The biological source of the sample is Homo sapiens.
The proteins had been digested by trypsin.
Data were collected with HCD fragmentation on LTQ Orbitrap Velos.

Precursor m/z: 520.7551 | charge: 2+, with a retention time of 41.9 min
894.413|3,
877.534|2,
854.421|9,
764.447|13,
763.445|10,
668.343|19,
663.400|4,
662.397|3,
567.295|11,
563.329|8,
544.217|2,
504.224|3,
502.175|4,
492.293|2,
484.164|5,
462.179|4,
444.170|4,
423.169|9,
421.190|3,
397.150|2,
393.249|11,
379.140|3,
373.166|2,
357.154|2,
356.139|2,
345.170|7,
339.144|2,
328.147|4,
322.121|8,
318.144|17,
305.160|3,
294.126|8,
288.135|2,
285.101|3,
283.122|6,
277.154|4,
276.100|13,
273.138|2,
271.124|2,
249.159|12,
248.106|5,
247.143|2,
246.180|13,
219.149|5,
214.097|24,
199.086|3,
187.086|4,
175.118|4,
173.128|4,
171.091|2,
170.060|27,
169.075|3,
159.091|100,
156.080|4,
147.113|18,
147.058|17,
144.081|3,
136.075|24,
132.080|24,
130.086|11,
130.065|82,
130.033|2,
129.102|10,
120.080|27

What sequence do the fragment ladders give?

Converting the precursor at m/z 520.7551 (2+) to neutral mass gives 1039.496 Da.

y ladder, starting at 19.018 for water plus a proton, read from the C-terminus:
y1 147.113: +128.095 = K
y2 246.180: +99.067 = V
y3 393.249: +147.069 = F
y ion 567.295: +174.046 = maybe S + S
y ion 668.343: +101.048 = T
y ion 854.421: +186.078 = W
Between the last y ion and the whole peptide (MH+): 186.08 = W

Reading, N- to C-terminus: WWT{174.046}FVK (unresolved stretches are given as masses).

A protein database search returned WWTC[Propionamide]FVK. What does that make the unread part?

The gap of 174.046 is C[Propionamide], calculated 174.046.
Its calculated mass is 1039.495 Da, and the precursor gives 1039.496.

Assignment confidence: 0.90
Explained peaks:
| m/z | ion |
|---|---|
| 147.11 | y1 |
| 246.18 | y2 |
| 393.25 | y3 |
| 567.30 | y4 |
| 668.34 | y5 |
| 854.42 | y6 |
| 373.17 | b2 |
| 129.10 | y1-H2O |
| 130.09 | y1-NH3 |
| 345.17 | a2 |
| 421.19 | int C[Propionamide]FV |
| 423.17 | int TC[Propionamide]F |
| 444.17 | int WTC[Propionamide]-H2O |
| 462.18 | int WTC[Propionamide] |
| 120.08 | immonium F |
| 159.09 | immonium W |